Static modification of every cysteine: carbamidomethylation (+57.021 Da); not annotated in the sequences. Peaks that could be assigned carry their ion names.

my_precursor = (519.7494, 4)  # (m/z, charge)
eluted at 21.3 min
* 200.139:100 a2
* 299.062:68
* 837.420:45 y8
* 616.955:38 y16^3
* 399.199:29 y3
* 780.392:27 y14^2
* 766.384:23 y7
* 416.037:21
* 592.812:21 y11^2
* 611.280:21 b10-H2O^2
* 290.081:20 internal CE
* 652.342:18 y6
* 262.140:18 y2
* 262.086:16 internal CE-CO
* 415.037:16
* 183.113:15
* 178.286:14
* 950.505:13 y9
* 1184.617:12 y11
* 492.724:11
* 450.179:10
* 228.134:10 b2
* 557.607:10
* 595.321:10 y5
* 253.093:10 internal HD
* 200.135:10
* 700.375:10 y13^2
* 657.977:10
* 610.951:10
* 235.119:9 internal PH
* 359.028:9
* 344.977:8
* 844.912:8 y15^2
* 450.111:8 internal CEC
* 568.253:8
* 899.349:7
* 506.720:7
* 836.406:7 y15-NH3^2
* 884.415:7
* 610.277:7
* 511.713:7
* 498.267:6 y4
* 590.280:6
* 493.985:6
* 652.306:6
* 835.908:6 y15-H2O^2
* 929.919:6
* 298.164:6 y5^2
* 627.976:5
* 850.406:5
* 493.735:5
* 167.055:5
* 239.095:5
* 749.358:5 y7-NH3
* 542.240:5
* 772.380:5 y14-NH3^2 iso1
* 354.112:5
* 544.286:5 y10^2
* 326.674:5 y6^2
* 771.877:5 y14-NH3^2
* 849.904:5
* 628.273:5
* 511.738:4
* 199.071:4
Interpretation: NICECSKPHIANGPVHDK
Match probability: 0.99
Elemental formula: C86H138N28O28S2
Share of listed intensity explained: 61%
Backbone bonds with an ion: 14 of 17
Protein match: Uncharacterized protein YjjI (yjjI, P37342)
Location: 207-224
Organism: Escherichia coli
Order not shown by the fragments: N1-I2, S6-K7, D17-K18

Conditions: Sample from Escherichia coli. Recorded for this sample: run type: fraction series; strain: K12; material: affinity pull-down eluate from cell lysate; genotype: SPA-tagged nusG; treatment: anti-FLAG pull-down, bait NusG; extract: sulfo-SDA crosslinked tryptic peptides, peptide size exclusion fraction; fraction: SEC fraction 10. Proteolytic enzyme: trypsin. The mass spectrometer used for acquisition was Orbitrap Fusion Lumos.